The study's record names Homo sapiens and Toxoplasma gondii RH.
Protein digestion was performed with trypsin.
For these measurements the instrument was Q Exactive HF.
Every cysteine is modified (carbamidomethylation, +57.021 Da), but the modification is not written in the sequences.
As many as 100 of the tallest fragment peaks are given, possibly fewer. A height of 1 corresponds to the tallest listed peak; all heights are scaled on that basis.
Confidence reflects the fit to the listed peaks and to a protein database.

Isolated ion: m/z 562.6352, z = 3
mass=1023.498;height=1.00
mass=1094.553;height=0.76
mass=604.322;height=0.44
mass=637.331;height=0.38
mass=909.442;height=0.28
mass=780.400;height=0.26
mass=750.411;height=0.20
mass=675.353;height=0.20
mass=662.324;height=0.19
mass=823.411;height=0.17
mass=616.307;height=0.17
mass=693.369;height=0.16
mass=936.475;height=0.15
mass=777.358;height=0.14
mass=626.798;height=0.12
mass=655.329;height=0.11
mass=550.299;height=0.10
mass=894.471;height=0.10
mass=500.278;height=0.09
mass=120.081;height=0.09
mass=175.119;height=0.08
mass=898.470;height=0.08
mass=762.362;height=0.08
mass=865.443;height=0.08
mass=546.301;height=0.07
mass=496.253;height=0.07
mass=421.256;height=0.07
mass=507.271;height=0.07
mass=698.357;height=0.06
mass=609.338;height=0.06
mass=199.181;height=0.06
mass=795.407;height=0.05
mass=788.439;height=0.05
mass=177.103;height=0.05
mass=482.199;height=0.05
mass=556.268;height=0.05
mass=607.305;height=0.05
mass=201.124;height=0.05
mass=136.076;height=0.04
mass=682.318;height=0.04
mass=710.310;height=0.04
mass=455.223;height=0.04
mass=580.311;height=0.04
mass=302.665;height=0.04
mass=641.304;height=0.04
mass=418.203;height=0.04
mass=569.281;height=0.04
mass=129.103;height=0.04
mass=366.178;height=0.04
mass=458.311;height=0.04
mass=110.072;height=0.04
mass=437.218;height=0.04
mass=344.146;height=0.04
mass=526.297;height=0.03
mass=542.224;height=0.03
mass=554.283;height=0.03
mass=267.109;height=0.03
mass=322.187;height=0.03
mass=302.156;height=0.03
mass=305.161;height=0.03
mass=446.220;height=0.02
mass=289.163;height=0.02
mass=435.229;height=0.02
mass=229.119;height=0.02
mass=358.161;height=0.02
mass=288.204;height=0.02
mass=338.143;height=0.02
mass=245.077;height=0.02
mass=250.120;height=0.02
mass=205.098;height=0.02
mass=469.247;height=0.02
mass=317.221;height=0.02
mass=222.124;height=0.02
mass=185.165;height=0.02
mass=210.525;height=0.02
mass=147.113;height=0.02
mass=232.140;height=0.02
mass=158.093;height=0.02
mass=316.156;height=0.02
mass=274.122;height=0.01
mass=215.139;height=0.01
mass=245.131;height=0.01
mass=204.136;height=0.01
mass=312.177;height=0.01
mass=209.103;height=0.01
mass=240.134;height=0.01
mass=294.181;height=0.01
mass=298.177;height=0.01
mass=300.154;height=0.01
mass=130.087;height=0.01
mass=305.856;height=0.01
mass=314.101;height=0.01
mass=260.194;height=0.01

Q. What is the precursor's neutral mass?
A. A neutral mass of 1684.884 Da follows from (m/z − 1.00728) × 3.

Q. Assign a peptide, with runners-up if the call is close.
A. ILVEHAGTDISEVFR
Estimated confidence: 99%

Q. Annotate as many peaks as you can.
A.
m/z 175.119: y1
m/z 322.187: y2
m/z 421.256: y3
m/z 550.299: y4
m/z 637.331: y5
m/z 750.411: y6
m/z 865.443: y7
m/z 1094.553: y10
m/z 616.307: y11++
m/z 936.475: b9
m/z 158.093: y1-NH3
m/z 305.161: y2-NH3
m/z 607.305: y11-H2O++
m/z 199.181: a2
m/z 201.124: int. IS
m/z 209.103: int. HA
m/z 229.119: int. VE
m/z 267.109: int. EH
m/z 338.143: int. EHA
m/z 366.178: int. VEH
m/z 437.218: int. VEHA
m/z 110.072: imm. H
m/z 120.081: imm. F

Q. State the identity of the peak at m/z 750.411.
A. The identity of the m/z 750.411 peak is y6: the last 6 residues (ISEVFR), charge 1+.

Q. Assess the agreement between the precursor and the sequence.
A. +3.2 ppm, based on a calculated m/z of 562.6334.

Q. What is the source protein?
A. Cytochrome b5 family heme/steroid binding domain-containing protein (BN1205_098640, A0A125YYX3, Toxoplasma gondii), residues 398 to 412.